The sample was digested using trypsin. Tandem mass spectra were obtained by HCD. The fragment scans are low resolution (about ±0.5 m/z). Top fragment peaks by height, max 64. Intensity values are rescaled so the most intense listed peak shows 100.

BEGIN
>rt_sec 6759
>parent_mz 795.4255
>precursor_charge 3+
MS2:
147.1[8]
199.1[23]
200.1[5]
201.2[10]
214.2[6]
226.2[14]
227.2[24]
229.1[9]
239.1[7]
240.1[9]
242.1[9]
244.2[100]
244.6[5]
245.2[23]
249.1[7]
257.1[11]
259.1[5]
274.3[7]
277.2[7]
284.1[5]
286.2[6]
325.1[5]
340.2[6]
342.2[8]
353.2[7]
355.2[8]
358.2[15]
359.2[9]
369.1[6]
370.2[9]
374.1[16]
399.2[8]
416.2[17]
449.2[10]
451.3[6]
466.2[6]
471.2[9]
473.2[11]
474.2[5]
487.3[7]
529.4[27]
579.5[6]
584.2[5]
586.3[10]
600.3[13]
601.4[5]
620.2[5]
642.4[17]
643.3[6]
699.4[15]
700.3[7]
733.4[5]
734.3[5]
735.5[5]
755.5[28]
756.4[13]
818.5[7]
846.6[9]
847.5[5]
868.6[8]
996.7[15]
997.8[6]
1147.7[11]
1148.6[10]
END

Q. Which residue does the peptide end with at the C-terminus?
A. Lysine, K.

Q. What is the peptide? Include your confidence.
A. ILDEEVFEGDIQQLLIIGDPK
Probability: 0.99

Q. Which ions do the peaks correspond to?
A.
ion	m/z
y1	147.1
a2	199.1
y2-H2O	226.2
b2	227.2
y2	244.2
y3	359.2
y4-NH3	399.2
y4	416.2
b4	471.2
y5	529.4
b5	600.3
b5 13C	601.4
y6	642.4
y6 13C	643.3
b6	699.4
b6 13C	700.3
y7	755.5
y7 13C	756.4
a7	818.5
y8	868.6
y9	996.7
y9 13C	997.8
b10	1147.7
b10 13C	1148.6